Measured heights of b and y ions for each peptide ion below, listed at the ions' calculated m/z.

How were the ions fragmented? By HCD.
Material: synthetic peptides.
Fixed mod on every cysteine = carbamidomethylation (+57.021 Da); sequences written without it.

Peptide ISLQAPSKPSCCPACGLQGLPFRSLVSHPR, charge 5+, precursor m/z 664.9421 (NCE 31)
175.119 5 y1
201.123 20 b2
272.172 8 y2
399.228 3 y10+++
409.231 3 y3
442.266 10 b4
496.263 8 y4
498.616 2 y13+++
513.303 11 b5
585.303 3 b11++
595.331 5 y5
598.338 68 y10++
608.661 3 y16+++
654.880 8 y11++
683.391 100 y12++
718.035 2 y19+++
747.420 93 y13++
749.363 4 b14++
795.447 4 y7
803.962 12 y14++
832.473 51 y15++
832.740 5 y22+++
857.889 3 b16++
875.438 5 y23+++
912.489 45 y16++
936.800 11 y25+++
948.007 11 y17++
960.479 6 y26+++
996.533 27 y18++
1076.549 5 y19++
1248.606 11 y22++
1329.629 3 b12

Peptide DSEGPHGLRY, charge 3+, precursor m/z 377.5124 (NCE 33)
182.081 14 y1
203.066 8 b2
323.177 53 y5++
338.182 8 y2
371.703 16 y6++
400.214 40 y7++
451.266 10 y3
464.735 5 y8++
508.288 100 y4
645.347 45 y5
742.399 8 y6
799.421 12 y7

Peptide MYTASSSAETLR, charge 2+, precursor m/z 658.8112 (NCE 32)
175.119 8 y1
288.203 3 y2
295.111 31 b2
389.251 8 y3
396.159 18 b3
467.196 1 b4
511.759 1 y10++
518.293 6 y4
554.228 1 b5
589.330 11 y5
593.291 1 y11++
676.362 23 y6
763.394 40 y7
850.427 81 y8
921.464 58 y9
1022.511 100 y10
1185.575 11 y11

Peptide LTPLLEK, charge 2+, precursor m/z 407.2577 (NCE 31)
147.113 26 y1
215.139 32 b2
276.155 13 y2
300.192 50 y5++
389.239 29 y3
425.276 5 b4
502.324 17 y4
599.376 100 y5
700.424 10 y6

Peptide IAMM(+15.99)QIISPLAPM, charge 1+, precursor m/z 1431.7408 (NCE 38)
185.128 40 b2
247.111 83 y2
316.169 63 b3
463.204 51 b4
591.263 100 b5
704.347 21 b6

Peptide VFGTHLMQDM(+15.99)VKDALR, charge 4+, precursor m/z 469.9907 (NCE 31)
175.119 44 y1
247.144 8 b2
359.240 34 y3
424.737 25 y7++
474.267 60 y4
482.250 11 y8++
491.583 63 y12+++
544.273 57 y14+++
593.296 100 y15+++
602.362 67 y5
611.800 54 y10++
668.342 52 y11++
701.430 26 y6
736.871 13 y12++

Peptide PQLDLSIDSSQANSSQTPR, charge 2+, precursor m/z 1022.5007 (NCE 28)
175.119 5 y1
226.119 90 b2
272.172 54 y2
339.203 43 b3
373.219 28 y3
454.230 99 b4
501.278 6 y4
567.314 50 b5
588.310 20 y5
654.346 32 b6
675.342 32 y6
767.430 18 b7
789.385 34 y7
860.422 41 y8
882.457 40 b8
909.945 10 y17++
969.489 5 b9
988.481 24 y9
1075.513 35 y10
1162.545 64 y11
1184.579 4 b11
1255.616 5 b12
1277.572 100 y12
1369.659 9 b13
1390.656 47 y13
1477.688 65 y14
1590.772 26 y15
1705.799 10 y16
1818.883 11 y17

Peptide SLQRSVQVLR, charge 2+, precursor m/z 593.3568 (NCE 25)
175.119 100 y1
201.123 10 b2
400.225 7 b7++
429.269 6 y7++
449.759 17 b8++
485.283 23 b4
493.299 7 y8++
506.301 9 b9++
515.330 9 y4
549.841 6 y9++
614.398 9 y5
701.430 29 y6
799.442 14 b7
898.510 32 b8
1011.595 64 b9

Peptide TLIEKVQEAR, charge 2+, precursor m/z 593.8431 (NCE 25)
175.119 26 y1
215.139 60 b2
246.156 44 y2
328.223 13 b3
457.266 9 b4
486.777 100 y8++
503.257 27 y4
543.319 12 y9++
602.326 54 y5
684.429 11 b6
730.421 39 y6
859.463 56 y7
941.530 35 b8
972.547 47 y8

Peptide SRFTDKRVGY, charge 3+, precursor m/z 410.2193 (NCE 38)
182.081 57 y1
239.103 24 y2
244.140 72 b2
311.687 8 y5++
368.193 1 b6++
369.201 3 y6++
391.209 27 b3
419.725 5 y7++
446.243 32 b7++
492.257 19 b4
493.259 7 y8++
494.272 65 y4
524.288 17 b9++
571.309 3 y9++
607.283 100 b5
622.367 58 y5
735.378 10 b6
737.394 26 y6
838.442 4 y7

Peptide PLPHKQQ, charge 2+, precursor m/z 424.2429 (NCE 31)
147.076 15 y1
211.144 40 b2
270.648 17 y4++
319.174 100 y5++
403.230 42 y3
540.289 31 y4
637.342 99 y5